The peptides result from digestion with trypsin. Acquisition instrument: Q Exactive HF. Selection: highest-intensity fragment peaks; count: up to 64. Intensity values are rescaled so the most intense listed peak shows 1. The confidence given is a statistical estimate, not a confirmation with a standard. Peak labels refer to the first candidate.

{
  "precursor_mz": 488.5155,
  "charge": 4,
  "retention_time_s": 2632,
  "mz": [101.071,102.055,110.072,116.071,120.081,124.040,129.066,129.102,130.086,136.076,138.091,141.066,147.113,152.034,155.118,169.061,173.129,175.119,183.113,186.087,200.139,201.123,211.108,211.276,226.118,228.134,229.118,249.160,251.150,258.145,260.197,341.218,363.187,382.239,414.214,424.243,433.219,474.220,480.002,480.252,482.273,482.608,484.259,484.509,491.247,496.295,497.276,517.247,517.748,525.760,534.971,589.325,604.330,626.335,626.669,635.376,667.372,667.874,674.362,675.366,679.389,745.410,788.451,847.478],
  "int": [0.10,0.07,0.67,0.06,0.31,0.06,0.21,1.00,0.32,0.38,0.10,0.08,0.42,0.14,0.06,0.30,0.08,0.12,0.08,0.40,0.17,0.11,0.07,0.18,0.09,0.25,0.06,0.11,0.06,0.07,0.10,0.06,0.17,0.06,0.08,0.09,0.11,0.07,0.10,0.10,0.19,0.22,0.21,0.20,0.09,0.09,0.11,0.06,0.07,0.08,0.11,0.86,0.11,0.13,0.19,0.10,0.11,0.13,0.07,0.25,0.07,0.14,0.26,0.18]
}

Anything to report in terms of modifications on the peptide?
The answer is no.

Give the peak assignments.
{"101.071": "imm. Q", "102.055": "imm. E", "110.072": "imm. H", "129.102": "y1-H2O", "130.086": "y1-NH3", "136.076": "imm. Y", "147.113": "y1", "169.061": "b2-NH3", "186.087": "b2", "200.139": "int(QV-CO)", "228.134": "int(QV)", "251.150": "int(LH)", "258.145": "y2-H2O", "363.187": "y3", "414.214": "int(YLH)", "474.220": "y4-NH3", "484.259": "precursor-NH3 4+", "484.509": "precursor-NH3 4+ M+1", "491.247": "y4", "497.276": "y13 3+", "517.247": "b9-NH3 2+", "517.748": "b9-NH3 2+ M+1", "525.760": "b9 2+", "534.971": "y14 3+", "589.325": "y15 3+", "604.330": "y5", "667.874": "y12-H2O 2+", "674.362": "b12 2+", "675.366": "y6", "745.410": "y13 2+", "788.451": "y7"}

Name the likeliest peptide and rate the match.
GQYLHQVSHILALQSEK 99%

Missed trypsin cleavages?
No, none.

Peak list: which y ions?
y1, y3, y4, y5, y6, y7, y13, y14 and y15.